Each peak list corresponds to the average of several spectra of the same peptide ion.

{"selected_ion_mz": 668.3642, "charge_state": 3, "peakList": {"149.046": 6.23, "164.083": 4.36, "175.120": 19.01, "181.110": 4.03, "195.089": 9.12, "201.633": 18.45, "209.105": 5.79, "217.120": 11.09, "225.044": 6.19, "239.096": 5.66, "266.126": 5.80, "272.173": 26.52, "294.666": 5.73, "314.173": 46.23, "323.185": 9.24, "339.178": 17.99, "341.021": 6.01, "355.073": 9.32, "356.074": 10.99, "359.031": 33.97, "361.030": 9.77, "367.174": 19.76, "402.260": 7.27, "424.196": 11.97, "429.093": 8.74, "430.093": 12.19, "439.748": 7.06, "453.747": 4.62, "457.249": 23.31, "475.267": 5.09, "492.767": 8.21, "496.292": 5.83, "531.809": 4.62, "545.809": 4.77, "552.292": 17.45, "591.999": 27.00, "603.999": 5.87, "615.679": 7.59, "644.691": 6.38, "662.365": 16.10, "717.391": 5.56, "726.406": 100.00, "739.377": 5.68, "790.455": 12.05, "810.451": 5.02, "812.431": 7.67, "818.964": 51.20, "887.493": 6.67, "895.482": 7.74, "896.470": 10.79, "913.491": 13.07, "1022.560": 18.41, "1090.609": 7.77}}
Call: ASAHGKPSGILAPVEADARR (confidence 0.99)
Mods: none | Molecular formula: C85H143N29O27 | Theoretical neutral mass: 2002.0708 Da | Source protein: 5-keto-4-deoxy-D-glucarate aldolase (garL, P23522) | Location: 206-225 | Species: Escherichia coli | Stretches of unproven order: P7-I10, P13-E15, A16-D17, A18-R19
Assigned peaks:
175.120 → y1+
181.110 → internal-AH-CO
195.089 → internal-HG
201.633 → y3++
209.105 → internal-AH
266.126 → internal-AHG
294.666 → y5++
323.185 → internal-HGK
339.178 → a4+
367.174 → b4+
402.260 → y3+
424.196 → b5+
453.747 → b10++
457.249 → y8++
492.767 → y9++
545.809 → b12++
552.292 → b6+
591.999 → y17+++
615.679 → y18+++
644.691 → y19+++
662.365 → p-H2O+++
726.406 → y14++
790.455 → y15++
810.451 → y16-NH3++
818.964 → y16++
887.493 → y17++
895.482 → y8-H2O+
896.470 → y8-NH3+
913.491 → y8+
1090.609 → b12+

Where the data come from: Sample: Escherichia coli. Which fragmentation method? HCD.